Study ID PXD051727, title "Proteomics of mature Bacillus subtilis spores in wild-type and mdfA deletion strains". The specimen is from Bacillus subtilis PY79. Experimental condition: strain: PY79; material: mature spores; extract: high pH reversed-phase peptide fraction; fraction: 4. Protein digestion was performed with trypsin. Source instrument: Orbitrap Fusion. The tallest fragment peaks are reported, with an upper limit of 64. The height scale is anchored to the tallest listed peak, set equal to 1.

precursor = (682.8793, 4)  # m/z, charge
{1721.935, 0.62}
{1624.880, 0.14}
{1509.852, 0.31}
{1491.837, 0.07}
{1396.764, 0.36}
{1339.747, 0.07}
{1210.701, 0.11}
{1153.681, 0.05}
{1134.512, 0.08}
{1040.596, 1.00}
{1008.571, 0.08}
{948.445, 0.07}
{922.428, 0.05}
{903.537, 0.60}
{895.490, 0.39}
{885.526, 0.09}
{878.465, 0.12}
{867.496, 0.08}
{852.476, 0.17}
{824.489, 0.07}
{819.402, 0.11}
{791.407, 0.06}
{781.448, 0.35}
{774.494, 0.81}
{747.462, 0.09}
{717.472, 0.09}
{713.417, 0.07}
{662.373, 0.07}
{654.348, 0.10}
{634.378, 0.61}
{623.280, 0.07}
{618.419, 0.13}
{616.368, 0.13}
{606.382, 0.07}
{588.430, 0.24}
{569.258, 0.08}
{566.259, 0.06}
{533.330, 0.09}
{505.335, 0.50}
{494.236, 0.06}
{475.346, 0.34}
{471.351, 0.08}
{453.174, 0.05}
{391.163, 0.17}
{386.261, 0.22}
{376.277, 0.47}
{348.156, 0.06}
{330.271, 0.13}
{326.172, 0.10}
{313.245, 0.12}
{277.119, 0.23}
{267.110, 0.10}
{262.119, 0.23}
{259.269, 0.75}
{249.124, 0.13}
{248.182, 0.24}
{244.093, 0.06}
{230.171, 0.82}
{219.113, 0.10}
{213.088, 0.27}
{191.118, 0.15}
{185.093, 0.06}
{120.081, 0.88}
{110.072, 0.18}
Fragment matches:
- 376.28: y1 +K[+229.1629]
- 475.35: y2 +V
- 588.43: y3 +I
- 717.47: y4 +E
- 774.49: y5 +G
- 903.54: y6 +E
- 1040.60: y7 +H
- 1153.68: y8 +I
- 1210.70: y9 +G
- 1339.75: y10 +E
- 1396.76: y11 +G
- 1509.85: y12 +I
- 1624.88: y13 +D
- 1721.94: y14 +P
- 885.53: y6-H2O
- 1491.84: y12-H2O
- 185.09: internal-PD-CO
- 213.09: internal-PD
- 244.09: internal-GEG
- 249.12: internal-FE-CO
- 267.11: internal-HE
- 277.12: internal-FE
- 326.17: internal-LPD
- 453.17: internal-HEGE
- 471.35: internal-K[+229.1629]L
- 505.34: internal-FK[+229.1629]
- 569.26: internal-PDIGEG
- 616.37: internal-EFK[+229.1629]-H2O
- 618.42: internal-FK[+229.1629]L
- 634.38: internal-EFK[+229.1629]
- 747.46: internal-EFK[+229.1629]L
- 781.45: internal-FEFK[+229.1629]
- 110.07: immonium H
- 120.08: immonium F
- 230.17: whole tag
What it could be:
1. [+42.0106]-AFEFK[+229.1629]LPDIGEGIHEGEIVK[+229.1629]	near certain
Precursor error: -0.3 ppm; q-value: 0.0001; Protein: Dihydrolipoyllysine-residue acetyltransferase component of pyruvate dehydrogenase complex (pdhC, P21883); Species: Bacillus subtilis; Order not shown by the fragments: A1-L6